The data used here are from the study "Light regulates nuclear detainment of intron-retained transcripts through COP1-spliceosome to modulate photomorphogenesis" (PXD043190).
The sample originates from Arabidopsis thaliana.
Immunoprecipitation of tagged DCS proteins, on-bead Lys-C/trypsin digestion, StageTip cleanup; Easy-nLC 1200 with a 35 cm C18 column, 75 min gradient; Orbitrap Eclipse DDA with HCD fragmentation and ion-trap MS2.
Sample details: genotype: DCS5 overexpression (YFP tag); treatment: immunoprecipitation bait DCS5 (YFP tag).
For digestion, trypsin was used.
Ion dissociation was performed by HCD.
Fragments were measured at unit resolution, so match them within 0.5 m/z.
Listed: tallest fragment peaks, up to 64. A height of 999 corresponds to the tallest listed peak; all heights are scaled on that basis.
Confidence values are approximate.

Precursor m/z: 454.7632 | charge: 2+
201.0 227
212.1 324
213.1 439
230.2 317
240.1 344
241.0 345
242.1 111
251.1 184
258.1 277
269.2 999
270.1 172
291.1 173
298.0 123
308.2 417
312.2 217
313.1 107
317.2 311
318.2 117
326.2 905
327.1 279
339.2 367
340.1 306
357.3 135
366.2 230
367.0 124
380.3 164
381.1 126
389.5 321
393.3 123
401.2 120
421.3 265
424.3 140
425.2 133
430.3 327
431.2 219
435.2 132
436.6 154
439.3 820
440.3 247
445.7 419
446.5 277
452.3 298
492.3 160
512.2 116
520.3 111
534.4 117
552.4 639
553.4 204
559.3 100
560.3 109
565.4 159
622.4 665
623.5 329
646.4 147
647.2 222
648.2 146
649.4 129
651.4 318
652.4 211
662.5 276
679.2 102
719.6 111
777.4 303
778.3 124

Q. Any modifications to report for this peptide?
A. Modifications to report: none.

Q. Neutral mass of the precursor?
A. That works out to 907.512 Da: (m/z − 1.00728) × 2.

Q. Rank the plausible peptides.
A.
1. QEVLLGHL [firm, 99%]

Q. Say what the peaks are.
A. 230.2 -> a2, 240.1 -> b2-H2O, 241.0 -> b2-NH3, 258.1 -> b2, 269.2 -> y2, 308.2 -> y3-H2O, 326.2 -> y3, 339.2 -> b3-H2O, 357.3 -> b3, 439.3 -> y4, 440.3 -> y4 13C, 445.7 -> precursor-H2O(2+), 452.3 -> b4-H2O, 552.4 -> y5, 553.4 -> y5 13C, 565.4 -> b5-H2O, 622.4 -> b6-H2O, 623.5 -> b6-H2O 13C, 651.4 -> y6, 777.4 -> b7, 778.3 -> b7 13C